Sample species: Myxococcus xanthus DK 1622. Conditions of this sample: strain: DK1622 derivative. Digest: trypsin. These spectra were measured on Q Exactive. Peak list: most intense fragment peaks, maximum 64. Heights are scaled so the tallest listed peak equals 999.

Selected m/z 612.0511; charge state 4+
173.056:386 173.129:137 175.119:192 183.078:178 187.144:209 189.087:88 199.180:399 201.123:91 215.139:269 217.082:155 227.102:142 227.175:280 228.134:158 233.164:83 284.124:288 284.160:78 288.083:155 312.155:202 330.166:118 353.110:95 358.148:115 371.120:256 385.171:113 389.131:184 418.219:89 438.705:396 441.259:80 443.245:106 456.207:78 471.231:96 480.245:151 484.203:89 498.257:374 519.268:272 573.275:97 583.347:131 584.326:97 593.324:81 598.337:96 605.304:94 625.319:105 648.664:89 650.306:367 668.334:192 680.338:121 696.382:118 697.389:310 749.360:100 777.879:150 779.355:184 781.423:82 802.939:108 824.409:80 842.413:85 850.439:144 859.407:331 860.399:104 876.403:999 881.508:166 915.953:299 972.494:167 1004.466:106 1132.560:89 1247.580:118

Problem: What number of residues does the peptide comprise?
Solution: It has 21 residues.

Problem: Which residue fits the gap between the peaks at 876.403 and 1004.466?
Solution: The gap amounts to 128.063; the matching residue is glutamine (Q) at residue mass 128.059.

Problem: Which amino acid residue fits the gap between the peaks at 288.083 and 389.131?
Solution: A gap of 101.048 fits threonine (T), residue mass 101.048.

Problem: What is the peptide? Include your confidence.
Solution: GDDTILLYGHLDKQPEMTGWR
Estimated probability: 99%
Other possibilities: none close

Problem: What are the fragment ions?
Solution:
y7 876.40
IL-CO internal 199.18
y7++ 438.71
b2 173.06
y5 650.31
y14++ 859.41
y15++ 915.95
IL internal 227.18
y4 519.27
TI internal 215.14
b4-H2O 371.12
TI-CO internal 187.14
DTI-H2O internal 312.16
y1 175.12
y6 779.36
b4 389.13
y16++ 972.49
DT internal 217.08
b3 288.08
y13++ 777.88
PE internal 227.10
DTI internal 330.17
y10 1247.58
YGH internal 358.15
y8 1004.47
y12++ 749.36
y14+++ 573.28
y3 418.22
y16+++ 648.66
b5-H2O 484.20
y9 1132.56
DT-CO internal 189.09

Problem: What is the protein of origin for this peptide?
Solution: Peptidase, M20 (Glutamate carboxypeptidase) family (MXAN_0543, Q1DEW1), residues 144 to 164.